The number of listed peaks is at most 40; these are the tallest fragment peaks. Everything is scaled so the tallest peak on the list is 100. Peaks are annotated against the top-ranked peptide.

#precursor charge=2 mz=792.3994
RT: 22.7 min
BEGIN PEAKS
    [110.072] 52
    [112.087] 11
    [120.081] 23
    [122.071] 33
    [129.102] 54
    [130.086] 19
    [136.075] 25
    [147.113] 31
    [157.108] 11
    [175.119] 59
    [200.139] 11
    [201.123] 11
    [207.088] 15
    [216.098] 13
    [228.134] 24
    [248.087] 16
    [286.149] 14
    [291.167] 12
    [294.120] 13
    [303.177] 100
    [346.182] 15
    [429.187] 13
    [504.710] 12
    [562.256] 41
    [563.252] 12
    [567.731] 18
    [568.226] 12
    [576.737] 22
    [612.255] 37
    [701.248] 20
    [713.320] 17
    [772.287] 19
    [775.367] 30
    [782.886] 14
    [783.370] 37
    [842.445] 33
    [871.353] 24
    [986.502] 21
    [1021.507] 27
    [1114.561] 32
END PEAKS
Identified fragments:
ion	m/z
immonium R-NH3	112.087
y1-H2O+	157.108
y1+	175.119
y9+	842.445
y11+	986.502
y13+	1114.561
Best candidate: AGGGGGLGAGSPALSGGQGR
Match confidence: 0.60
Measured neutral mass: 1582.784 Da

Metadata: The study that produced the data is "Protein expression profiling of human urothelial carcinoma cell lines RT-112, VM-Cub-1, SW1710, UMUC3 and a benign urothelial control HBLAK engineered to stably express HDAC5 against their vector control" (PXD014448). Taxonomy: Homo sapiens. Conditions of this sample: strain: UM-UC-3; material: cultured cells; genotype: HDAC5 overexpression (lentiviral); health: urothelial carcinoma; medium: DMEM GlutaMAX with 10% fetal calf serum. The digestion used trypsin. Mass spectrometer Q Exactive, fragmentation HCD.